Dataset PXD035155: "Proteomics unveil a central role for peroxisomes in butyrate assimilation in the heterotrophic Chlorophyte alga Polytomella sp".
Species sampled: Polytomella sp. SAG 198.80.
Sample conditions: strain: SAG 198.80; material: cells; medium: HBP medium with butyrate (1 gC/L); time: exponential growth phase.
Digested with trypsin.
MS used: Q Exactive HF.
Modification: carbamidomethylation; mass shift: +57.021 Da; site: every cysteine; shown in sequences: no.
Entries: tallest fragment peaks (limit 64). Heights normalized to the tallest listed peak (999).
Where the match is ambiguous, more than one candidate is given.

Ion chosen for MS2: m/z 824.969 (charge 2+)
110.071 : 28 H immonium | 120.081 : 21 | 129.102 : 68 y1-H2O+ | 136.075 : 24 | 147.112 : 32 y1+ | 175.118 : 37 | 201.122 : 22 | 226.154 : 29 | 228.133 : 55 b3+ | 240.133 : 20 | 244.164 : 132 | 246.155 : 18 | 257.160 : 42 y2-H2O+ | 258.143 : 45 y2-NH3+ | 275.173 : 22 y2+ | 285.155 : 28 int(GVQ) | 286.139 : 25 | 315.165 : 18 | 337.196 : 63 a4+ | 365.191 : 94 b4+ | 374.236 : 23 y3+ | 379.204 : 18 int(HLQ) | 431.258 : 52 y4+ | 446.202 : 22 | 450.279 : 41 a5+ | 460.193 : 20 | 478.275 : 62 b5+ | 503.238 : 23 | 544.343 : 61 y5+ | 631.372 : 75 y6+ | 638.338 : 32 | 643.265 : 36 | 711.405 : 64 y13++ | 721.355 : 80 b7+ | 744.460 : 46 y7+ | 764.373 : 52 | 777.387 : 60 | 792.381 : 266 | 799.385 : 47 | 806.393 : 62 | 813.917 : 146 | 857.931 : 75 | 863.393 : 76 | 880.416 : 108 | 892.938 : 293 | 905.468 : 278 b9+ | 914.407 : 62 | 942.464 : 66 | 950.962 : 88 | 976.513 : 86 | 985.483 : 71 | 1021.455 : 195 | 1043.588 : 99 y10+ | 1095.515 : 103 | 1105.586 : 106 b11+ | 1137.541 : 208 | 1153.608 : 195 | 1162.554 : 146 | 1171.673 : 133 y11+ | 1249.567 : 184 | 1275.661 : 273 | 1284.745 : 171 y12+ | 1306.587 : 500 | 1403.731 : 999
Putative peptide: VAGHLQDALLSLGVQK (99%)
Calculated monoisotopic mass: 1647.9308 Da
Explained intensity: 27%
Backbone bonds with an ion: 12 of 15
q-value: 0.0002
From protein: Group 1 truncated hemoglobin (PPAR00522_LOCUS21162, A0A7S0VKG0)
Residues whose order the peaks leave open: V1-G3, A8-L9